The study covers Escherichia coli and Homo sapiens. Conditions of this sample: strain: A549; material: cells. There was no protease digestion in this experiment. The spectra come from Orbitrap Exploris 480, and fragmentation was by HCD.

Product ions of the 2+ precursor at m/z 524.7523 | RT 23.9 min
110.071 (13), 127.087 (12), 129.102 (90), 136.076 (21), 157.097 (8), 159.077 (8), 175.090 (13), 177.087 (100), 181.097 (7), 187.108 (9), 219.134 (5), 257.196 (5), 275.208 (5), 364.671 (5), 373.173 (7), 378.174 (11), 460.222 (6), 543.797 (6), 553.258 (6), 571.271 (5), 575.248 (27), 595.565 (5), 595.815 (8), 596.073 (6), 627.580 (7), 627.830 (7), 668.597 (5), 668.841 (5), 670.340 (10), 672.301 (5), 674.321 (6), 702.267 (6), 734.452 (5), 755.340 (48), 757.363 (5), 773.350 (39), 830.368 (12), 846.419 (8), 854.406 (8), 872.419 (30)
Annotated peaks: 177.087 is y2 +SA, 846.419 is y8, 460.222 is b4, 575.248 is b5 +D, 672.301 is b6 +P, 773.350 is b7 +T, 872.419 is b8 +V, 159.077 is y2-H2O, 571.271 is y6-H2O, 755.340 is b7-H2O, 378.174 is b7-H2O++, 854.406 is b8-H2O, 175.090 is a2, 187.108 is int(VS), 373.173 is int(KED)
Best candidate: AMKEDPTVSA
Confidence in the match: 99%
Error: -0.6 ppm
Backbone bonds with an ion: 6 of 9
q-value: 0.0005
Protein match: Glutathione S-transferase omega-1 (GSTO1, P78417)
Protein positions: 205-214
Organism: Homo sapiens
Residues the ladder does not order: A1-M2, K3-E4, S9-A10